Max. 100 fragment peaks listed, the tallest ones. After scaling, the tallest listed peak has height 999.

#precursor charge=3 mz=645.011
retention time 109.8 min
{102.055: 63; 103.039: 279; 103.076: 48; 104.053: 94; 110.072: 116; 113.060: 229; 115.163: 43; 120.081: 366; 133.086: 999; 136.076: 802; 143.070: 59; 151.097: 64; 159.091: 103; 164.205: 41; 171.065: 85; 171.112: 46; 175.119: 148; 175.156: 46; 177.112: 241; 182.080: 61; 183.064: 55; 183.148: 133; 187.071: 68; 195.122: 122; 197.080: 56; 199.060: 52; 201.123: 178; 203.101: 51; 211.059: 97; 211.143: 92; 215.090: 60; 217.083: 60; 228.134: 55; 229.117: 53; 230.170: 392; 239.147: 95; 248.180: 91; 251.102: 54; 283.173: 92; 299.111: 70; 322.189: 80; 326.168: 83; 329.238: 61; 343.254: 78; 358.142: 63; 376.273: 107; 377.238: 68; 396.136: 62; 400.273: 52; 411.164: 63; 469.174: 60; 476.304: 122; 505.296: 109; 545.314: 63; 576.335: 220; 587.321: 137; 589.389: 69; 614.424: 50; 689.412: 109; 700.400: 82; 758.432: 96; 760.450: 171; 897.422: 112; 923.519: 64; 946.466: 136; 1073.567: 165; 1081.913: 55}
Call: [+229.1629]-FQAIAYLNDQAFFR, probability 99%
Chemical formula: C89[13C]4H134N21[15N]O23 | Theoretical neutral mass: 1932.0097 Da | Matched intensity: 32% | Backbone bonds with an ion: 9 of 13 | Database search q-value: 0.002 | Protein match: Zinc-alpha-2-glycoprotein (AZGP1, A0A3Q2I8Y6) | Residues: 72-85 | Protein's organism: Equus caballus | Precursor neutral mass: 1932.011 Da | Order not shown by the fragments: N8-F12
Fragment ions:
120.081 immonium F
136.076 immonium Y
175.119 y1+
230.170 tag ion
322.189 y2+
326.168 y5-NH3++
377.238 b1+
505.296 b2+
576.335 b3+
689.412 b4+
760.450 b5+
897.422 y7+
923.519 b6+

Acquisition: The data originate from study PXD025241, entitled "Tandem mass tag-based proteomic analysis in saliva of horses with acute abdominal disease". The material is from Equus caballus. Experimental condition: material: saliva; mixed conditions: acute abdominal disease and healthy horses with pooled internal standard. The peptides result from digestion with trypsin. The data come from Q Exactive Plus.